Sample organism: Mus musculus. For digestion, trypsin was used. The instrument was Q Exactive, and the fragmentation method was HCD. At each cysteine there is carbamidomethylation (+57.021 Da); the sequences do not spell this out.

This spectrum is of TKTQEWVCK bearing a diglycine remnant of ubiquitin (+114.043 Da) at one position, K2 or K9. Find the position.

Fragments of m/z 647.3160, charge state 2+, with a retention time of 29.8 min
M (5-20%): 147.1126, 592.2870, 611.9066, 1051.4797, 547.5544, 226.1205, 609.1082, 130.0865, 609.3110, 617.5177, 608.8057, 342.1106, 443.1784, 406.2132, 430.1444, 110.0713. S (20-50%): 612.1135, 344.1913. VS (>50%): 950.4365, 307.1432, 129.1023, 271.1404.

The peptide is TK(+114.04)TQEWVCK, with the modification on K2. There is a fit between y2 at 307.1432, b2 at 344.1913 and y7 at 950.4365 and K2, and none between y2 at 307.1432, b2 at 344.1913 and y7 at 950.4365 and K9.

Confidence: firm
Peak annotations: y1-H2O 129.1023 | y1-NH3 130.0865 | y1 147.1126 | y2 307.1432 | b2 344.1913 | y3 406.2132 | y4 592.2870 | y7 950.4365